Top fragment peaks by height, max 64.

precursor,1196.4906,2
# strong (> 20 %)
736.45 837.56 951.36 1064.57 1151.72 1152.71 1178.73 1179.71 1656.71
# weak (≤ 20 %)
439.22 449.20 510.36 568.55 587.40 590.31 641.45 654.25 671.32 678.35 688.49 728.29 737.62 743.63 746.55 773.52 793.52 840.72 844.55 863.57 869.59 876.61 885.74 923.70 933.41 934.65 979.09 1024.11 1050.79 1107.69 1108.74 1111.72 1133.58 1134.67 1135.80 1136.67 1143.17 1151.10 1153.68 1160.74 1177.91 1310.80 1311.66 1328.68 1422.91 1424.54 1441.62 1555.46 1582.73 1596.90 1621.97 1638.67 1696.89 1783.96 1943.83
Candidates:
  (+57.02)-LDYC(+57.02)SNC(+57.02)NDELNTPEAYEK - 80%
Observed mass: 2390.967 Da
Peak annotations: 736.45 is y6, 1656.71 is b13, 951.36 is y8, 1064.57 is y9, 837.56 is y7, 1441.62 is b11, 1555.46 is b12, 1582.73 is y13, 1638.67 is b13-H2O, 449.20 is b3, 510.36 is y4, 1783.96 is y15, 1696.89 is y14, 1328.68 is b10, 1111.72 is y18 2+, 737.62 is y6 13C, 678.35 is b5-H2O, 439.22 is y3, 1422.91 is y12, 933.41 is y8-H2O, 1943.83 is y16, 1424.54 is b11-NH3, 793.52 is b6-NH3

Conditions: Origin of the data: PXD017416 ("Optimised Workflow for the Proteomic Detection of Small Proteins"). Species: Bacillus subtilis subsp. subtilis str. 168. Experimental condition: strain: 168 trp+; material: cells; extract: trypsin digest; method: LTQ Orbitrap Elite, CID. The sample was digested using trypsin. The fragments were produced by CID. MS2 resolution: low (0.5 m/z tolerance).